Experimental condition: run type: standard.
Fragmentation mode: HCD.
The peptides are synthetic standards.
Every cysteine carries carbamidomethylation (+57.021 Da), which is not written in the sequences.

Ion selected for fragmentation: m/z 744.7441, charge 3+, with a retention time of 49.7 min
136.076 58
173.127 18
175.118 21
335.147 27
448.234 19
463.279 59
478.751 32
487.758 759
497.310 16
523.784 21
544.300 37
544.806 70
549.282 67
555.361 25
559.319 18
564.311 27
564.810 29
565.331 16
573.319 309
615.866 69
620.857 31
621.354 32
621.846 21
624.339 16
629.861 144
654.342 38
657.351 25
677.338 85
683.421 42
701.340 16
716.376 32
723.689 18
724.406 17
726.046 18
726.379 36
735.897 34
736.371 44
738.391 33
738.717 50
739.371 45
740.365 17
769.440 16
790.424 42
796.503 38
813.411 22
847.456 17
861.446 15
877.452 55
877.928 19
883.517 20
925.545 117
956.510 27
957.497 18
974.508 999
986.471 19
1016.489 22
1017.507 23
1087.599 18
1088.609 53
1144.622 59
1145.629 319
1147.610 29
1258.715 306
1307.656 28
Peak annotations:
136.076 → immonium Y
175.118 → y1
335.147 → y2
448.234 → y3
463.279 → b8^2+
478.751 → y8-18^2+
487.758 → y8^2+
544.300 → y9^2+
544.806 → b9^2+
549.282 → y4
555.361 → b5
564.311 → b10-18^2+
564.810 → b10-17^2+
573.319 → b10^2+
620.857 → b11-18^2+
621.354 → b11-17^2+
629.861 → b11^2+
654.342 → y11^2+
677.338 → y5
683.421 → b6
769.440 → b14-18^2+
790.424 → y6
796.503 → b7
877.452 → y7
925.545 → b8
974.508 → y8
1087.599 → y9
1088.609 → b9
1144.622 → y10
1145.629 → b10
1258.715 → b11
Peptide: SVRLVQLEYGLPSLQTLCR 99%
Modifications: only the fixed ones
Error: +0.4 ppm